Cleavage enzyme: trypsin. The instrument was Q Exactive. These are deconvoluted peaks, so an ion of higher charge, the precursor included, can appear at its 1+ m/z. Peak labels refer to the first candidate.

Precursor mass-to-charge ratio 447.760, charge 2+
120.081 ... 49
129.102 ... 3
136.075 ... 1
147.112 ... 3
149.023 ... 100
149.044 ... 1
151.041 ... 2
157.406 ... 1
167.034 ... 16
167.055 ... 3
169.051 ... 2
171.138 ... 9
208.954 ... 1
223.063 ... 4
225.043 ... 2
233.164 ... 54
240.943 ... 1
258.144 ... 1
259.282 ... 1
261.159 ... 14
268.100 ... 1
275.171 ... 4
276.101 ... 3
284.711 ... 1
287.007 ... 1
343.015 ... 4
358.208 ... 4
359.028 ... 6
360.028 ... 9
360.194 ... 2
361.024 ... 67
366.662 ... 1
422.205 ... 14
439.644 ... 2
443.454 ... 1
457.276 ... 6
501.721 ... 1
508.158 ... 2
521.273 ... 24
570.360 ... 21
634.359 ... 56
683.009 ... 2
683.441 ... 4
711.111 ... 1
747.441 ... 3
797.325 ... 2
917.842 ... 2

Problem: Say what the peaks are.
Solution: 147.11 [y1 +K]; 275.17 [y2 +Q]; 422.21 [y3 +M[Oxidation]]; 521.27 [y4 +V]; 634.36 [y5 +I]; 747.44 [y6 +L]; 261.16 [b2 +FL]; 129.10 [y1-H2O]; 258.14 [y2-NH3]; 358.21 [y3-CH4SO]; 457.28 [y4-CH4SO]; 570.36 [y5-CH4SO]; 683.44 [y6-CH4SO]; 233.16 [a2]; 276.10 [int. M[Oxidation]Q]; 360.19 [int. IVM[Oxidation]]; 120.08 [F immonium]

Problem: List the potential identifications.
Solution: FLIVM[Oxidation]QK
Chance of being right: 0.99

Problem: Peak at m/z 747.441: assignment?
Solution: At m/z 747.441 the ion is y6, which denotes the last 6 residues (LIVMQK), charge 1+.

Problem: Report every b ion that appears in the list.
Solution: b2.

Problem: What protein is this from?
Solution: Small ribosomal subunit protein uS8z/uS8w (RPS15AA, P42798), residues 37 to 43 (other genes whose proteins hold it: 2).